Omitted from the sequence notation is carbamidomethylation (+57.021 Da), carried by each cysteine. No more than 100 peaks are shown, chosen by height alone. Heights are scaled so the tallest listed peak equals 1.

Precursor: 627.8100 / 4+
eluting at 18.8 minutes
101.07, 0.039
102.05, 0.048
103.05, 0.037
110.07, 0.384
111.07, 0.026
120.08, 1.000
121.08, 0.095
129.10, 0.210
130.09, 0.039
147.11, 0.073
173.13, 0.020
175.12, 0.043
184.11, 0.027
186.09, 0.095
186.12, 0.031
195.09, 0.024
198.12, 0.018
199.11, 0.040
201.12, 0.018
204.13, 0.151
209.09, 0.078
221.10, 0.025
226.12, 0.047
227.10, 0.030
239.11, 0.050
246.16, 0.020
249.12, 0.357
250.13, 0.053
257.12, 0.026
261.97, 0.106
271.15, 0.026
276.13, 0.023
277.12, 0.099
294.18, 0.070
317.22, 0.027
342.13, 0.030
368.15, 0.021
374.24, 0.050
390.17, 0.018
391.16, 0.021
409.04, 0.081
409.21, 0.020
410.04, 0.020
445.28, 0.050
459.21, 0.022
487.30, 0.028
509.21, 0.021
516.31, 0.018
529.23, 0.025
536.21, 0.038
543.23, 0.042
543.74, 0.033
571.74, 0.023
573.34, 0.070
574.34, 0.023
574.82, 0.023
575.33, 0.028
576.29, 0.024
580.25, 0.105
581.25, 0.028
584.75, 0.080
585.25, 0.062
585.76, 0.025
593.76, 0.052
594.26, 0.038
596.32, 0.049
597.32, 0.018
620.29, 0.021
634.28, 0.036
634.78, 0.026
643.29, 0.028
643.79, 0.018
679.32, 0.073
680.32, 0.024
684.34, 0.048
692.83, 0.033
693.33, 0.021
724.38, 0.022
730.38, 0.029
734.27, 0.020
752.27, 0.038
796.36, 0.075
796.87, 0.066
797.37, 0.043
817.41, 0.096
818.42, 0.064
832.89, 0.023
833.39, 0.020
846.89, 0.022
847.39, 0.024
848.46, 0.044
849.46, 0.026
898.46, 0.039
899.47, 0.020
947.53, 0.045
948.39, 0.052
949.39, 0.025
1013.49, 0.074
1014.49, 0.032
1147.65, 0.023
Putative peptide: FEPEDGHSEPVHTVVFQGAAGIGK (99%)
PTMs: none
Explained intensity: 57%
Bond coverage: 11 of 23
Stretches of unproven order: F1-E2, P3-H12, T13-V14, F16-Q17
Assignments: 101.07 Q immonium, 102.05 E immonium, 110.07 H immonium, 111.07 H immonium M+1, 120.08 F immonium, 121.08 F immonium M+1, 129.10 y1-H2O, 130.09 y1-NH3, 147.11 y1, 173.13 int(TV-CO), 186.12 y2-H2O, 195.09 int(GH), 199.11 int(EP-CO), 201.12 int(TV), 204.13 y2, 209.09 int(EP-H2O), 221.10 int(HT-H2O), 227.10 int(EP), 239.11 int(HT), 249.12 a2, 250.13 a2 M+1, 257.12 int(QGA), 276.13 int(FQ), 277.12 b2, 317.22 y3, 342.13 int(PED), 374.24 y4, 445.28 y5, 516.31 y6, 536.21 int(PEDGH), 573.34 y7, 574.34 y7 M+1, 848.46 y9, 947.53 y10, 1147.65 y12

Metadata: The sample under study is from Mus musculus. Proteolysis was carried out with trypsin. The spectra come from Q Exactive HF, and fragmentation was by HCD.